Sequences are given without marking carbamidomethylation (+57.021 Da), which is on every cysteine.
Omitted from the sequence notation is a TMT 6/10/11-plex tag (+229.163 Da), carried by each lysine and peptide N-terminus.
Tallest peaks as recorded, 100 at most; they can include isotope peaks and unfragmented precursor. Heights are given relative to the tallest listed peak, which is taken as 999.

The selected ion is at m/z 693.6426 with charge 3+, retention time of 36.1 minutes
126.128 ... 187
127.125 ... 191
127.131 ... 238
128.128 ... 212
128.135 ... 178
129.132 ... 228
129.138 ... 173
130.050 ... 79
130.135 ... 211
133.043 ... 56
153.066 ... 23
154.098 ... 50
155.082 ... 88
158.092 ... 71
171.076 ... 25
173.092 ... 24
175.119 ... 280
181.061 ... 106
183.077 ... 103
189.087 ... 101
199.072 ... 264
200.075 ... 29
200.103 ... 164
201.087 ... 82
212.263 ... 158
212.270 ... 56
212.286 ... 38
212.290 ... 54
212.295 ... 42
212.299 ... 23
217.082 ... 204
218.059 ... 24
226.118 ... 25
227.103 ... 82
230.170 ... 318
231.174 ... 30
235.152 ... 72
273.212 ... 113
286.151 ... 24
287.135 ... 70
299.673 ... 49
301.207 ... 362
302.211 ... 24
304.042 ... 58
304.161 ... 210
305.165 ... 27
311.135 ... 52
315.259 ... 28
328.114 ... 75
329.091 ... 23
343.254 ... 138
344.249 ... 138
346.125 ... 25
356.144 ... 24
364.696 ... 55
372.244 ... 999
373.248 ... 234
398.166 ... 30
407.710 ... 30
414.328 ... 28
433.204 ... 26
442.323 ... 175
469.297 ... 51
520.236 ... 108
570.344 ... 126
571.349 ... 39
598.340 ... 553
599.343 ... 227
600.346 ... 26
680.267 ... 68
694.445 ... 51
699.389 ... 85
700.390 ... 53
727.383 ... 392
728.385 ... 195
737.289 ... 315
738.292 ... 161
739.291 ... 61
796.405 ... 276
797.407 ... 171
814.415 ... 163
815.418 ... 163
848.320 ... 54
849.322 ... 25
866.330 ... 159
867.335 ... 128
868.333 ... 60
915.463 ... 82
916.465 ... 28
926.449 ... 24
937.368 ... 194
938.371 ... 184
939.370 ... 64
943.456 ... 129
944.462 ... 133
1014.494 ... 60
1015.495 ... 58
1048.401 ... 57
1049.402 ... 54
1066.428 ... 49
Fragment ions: 175.119 y1 +R, 304.161 y2 +E, 433.204 y3 +E, 520.236 y4 +S, 680.267 y5 +C, 737.289 y6 +G, 866.330 y7 +E, 937.368 y8 +A, 301.207 b1 +A, 372.244 b2 +A, 469.297 b3 +P, 598.340 b4 +E, 727.383 b5 +E, 814.415 b6 +S, 943.456 b7 +E, 1014.494 b8 +A, 158.092 y1-NH3, 286.151 y2-H2O, 287.135 y2-NH3, 848.320 y7-H2O, 1048.401 y9-NH3, 796.405 b6-H2O, 273.212 a1, 344.249 a2, 570.344 a4, 699.389 a5, 915.463 a7, 173.092 int(EA-CO), 183.077 int(EA-H2O), 189.087 int(ES-CO), 199.072 int(ES-H2O), 200.103 int(AQ), 201.087 int(EA), 217.082 int(ES), 218.059 int(GC), 227.103 int(PE), 328.114 int(EES-H2O), 346.125 int(EES), 356.144 int(PEE), 133.043 imm C(cam), 230.170 intact tag, 126.128 reporter, 127.125 reporter, 127.131 reporter, 128.128 reporter, 128.135 reporter, 129.132 reporter, 129.138 reporter, 130.135 reporter, 200.075 int(ES-H2O) isotope, 231.174 intact tag isotope, 302.211 b1 isotope, 305.165 y2 isotope, 373.248 b2 isotope, 571.349 a4 isotope, 599.343 b4 isotope, 600.346 b4 2nd isotope, 700.390 a5 isotope, 728.385 b5 isotope, 738.292 y6 isotope, 739.291 y6 2nd isotope, 797.407 b6-H2O isotope, 815.418 b6 isotope, 849.322 y7-H2O isotope, 867.335 y7 isotope, 868.333 y7 2nd isotope, 916.465 a7 isotope, 938.371 y8 isotope, 939.370 y8 2nd isotope, 944.462 b7 isotope, 1015.495 b8 isotope, 1049.402 y9-NH3 isotope
Peptide matches:
#1 AAPEESEAQAEGCSEER (secure)
Elemental formula: C79[13C]4H132N23[15N]O36S | Theoretical neutral mass: 2077.9061 Da | Precursor error: -0.1 ppm | Intensity explained: 87% | Bonds covered: 16 of 16 | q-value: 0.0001 | Taxon: Mus musculus

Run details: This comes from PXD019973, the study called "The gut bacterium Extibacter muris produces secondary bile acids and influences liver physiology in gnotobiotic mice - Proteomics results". The origin of the sample is Mus musculus. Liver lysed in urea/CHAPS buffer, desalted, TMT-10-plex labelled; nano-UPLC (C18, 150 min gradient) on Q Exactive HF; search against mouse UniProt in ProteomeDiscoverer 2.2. Recorded for this sample: material: liver. The digest was prepared with trypsin. Mass spectrometer used: Q Exactive HF.